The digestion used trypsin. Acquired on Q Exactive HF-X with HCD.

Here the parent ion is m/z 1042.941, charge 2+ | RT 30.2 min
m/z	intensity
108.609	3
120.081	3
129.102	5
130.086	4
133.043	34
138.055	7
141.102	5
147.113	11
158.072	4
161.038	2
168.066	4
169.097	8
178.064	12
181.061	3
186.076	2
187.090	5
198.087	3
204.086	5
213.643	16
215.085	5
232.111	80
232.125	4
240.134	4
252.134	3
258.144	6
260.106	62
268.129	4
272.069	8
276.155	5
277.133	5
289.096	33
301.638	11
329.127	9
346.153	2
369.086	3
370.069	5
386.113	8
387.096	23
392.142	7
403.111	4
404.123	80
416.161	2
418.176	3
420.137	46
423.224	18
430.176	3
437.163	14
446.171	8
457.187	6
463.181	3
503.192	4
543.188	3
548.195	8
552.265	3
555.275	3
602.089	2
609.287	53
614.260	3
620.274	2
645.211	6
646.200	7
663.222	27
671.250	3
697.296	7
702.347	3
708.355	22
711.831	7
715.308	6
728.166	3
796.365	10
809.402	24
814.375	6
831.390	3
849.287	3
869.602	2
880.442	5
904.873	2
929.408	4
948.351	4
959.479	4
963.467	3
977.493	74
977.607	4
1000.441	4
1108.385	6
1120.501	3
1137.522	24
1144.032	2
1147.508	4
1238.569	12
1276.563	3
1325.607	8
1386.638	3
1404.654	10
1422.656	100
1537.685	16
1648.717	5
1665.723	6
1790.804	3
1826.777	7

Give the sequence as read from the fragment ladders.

Converting the precursor at m/z 1042.941 (2+) to neutral mass gives 2083.867 Da.

Beginning at water plus a proton (19.018), read the y ions from the C-terminus:
y1 147.113: +128.095 = K
y2 276.155: +129.042 = E
y3 423.224: +147.069 = F
y4 552.265: +129.041 = E
y5 609.287: +57.022 = G
y6 708.355: +99.068 = V
y7 809.402: +101.047 = T
y8 880.442: +71.040 = A
y9 977.493: +97.051 = P
y10 1137.522: +160.029 = C(+57.02)
y11 1238.569: +101.047 = T
y12 1325.607: +87.038 = S
y13 1422.656: +97.049 = P
y14 1537.685: +115.029 = D
Last y ion to whole peptide (MH+): 547.19 = a gap that this step does not resolve

b ladder (N-terminus first), start = proton (1.007):
b2 260.106: +259.099 = tentatively C(+57.02) + V, or M + Q, order unknown
b3 420.137: +160.031 = C(+57.02)
b4 548.195: +128.058 = Q
b5 663.222: +115.027 = D
b? 948.351: +285.129 = tentatively E + R, or V + W, order unknown
b? 1108.385: +160.034 = C(+57.02)

Putting the steps together: [gap 259.099]C[Carbamidomethyl]QDPSTC[Carbamidomethyl]PATVGEFEK. This is not a full sequence.

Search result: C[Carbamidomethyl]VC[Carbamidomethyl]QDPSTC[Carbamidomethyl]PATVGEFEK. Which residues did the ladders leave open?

259.099 Da is C[Carbamidomethyl]V, whose residues add up to 259.099.
Whole peptide: calculated 2083.865 Da, measured 2083.867.

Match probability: 0.99
Peak identities: 120.081: immonium F | 129.102: y1-H2O | 130.086: y1-NH3 | 133.043: a1 | 141.102: int(PA-CO) | 147.113: y1 | 169.097: int(PA) | 232.111: a2 | 258.144: y2-H2O | 260.106: b2 | 276.155: y2 | 289.096: int(C[Carbamidomethyl]Q) | 329.127: int(C[Carbamidomethyl]PA) | 392.142: a3 | 404.123: int(C[Carbamidomethyl]QD) | 420.137: b3 | 423.224: y3 | 430.176: int(TC[Carbamidomethyl]PA) | 446.171: int(PSTC[Carbamidomethyl]) | 463.181: int(GEFE) | 503.192: int(VC[Carbamidomethyl]QD) | 548.195: b4 | 552.265: y4 | 555.275: int(PATVGE) | 609.287: y5 | 614.260: int(PSTC[Carbamidomethyl]PA) | 645.211: b5-H2O | 646.200: b5-NH3 | 663.222: b5 | 708.355: y6 | 711.831: y13²⁺ | 809.402: y7 | 880.442: y8 | 904.873: y16-NH3²⁺ | 948.351: b8 | 959.479: y9-H2O | 977.493: y9 | 1108.385: b9 | 1120.501: y10-NH3 | 1137.522: y10 | 1238.569: y11 | 1325.607: y12 | 1404.654: y13-H2O | 1422.656: y13 | 1537.685: y14 | 1648.717: y15-NH3